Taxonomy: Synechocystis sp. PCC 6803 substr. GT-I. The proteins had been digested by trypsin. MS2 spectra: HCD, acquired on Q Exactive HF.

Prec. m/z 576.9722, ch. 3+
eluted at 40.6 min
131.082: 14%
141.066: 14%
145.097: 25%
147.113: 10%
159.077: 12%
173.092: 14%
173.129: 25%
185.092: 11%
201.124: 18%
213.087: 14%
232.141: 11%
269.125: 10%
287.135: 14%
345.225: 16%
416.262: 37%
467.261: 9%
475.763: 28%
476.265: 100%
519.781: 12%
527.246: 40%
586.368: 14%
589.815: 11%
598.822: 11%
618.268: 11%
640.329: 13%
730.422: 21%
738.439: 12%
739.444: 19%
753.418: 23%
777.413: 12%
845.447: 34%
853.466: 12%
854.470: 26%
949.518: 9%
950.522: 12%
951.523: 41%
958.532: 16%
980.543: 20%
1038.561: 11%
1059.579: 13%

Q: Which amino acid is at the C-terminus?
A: Arginine, R.

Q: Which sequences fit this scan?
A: GTQFVHTLN[+0.9840]GSGLAIGR
Match confidence: confident

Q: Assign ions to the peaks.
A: {"131.082": "a2", "141.066": "b2-H2O", "159.077": "b2", "232.141": "y2", "269.125": "b3-H2O", "287.135": "b3", "345.225": "y3", "416.262": "y4", "586.368": "y6", "589.815": "y12-H2O²⁺", "598.822": "y12²⁺", "730.422": "y8", "777.413": "y15-NH3²⁺", "845.447": "y9", "958.532": "y10", "1059.579": "y11"}